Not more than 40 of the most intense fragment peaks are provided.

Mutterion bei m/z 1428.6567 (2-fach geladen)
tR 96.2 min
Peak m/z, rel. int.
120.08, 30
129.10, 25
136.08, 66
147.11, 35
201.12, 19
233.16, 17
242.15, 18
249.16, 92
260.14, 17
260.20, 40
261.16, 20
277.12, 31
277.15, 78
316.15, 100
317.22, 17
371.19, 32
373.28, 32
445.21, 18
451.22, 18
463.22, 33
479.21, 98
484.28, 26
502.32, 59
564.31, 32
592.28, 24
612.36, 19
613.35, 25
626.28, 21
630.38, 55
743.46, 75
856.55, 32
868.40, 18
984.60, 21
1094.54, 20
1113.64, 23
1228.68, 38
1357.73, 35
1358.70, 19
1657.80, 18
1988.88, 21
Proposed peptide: YISDLFESDEDNAEDEQLLQELLK
Match probability: 90%
Alternatives: n/a
Theoretical neutral mass: 2855.3236 Da | Explained intensity: 87% | Backbone bonds with an ion: 15 of 23
Peak assignments: 147.11 y1 | 260.20 y2 | 373.28 y3 | 502.32 y4 | 630.38 y5 | 743.46 y6 | 856.55 y7 | 984.60 y8 | 1113.64 y9 | 1228.68 y10 | 1357.73 y11 | 1657.80 y14 | 277.15 b2 | 479.21 b4 | 868.40 b7 | 129.10 y1-H2O | 612.36 y5-H2O | 613.35 y5-NH3 | 249.16 a2 | 451.22 a4 | 201.12 internal IS | 233.16 internal LF-CO | 242.15 internal QL | 261.16 internal LF | 277.12 internal FE | 316.15 internal ISD | 371.19 internal EQL | 463.22 internal SDLF | 484.28 internal EQLL | 120.08 imm. F | 136.08 imm. Y

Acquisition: Species: Drosophila melanogaster. The proteins were cleaved with trypsin. The fragmentation method was HCD, and the measurements were made on Q Exactive.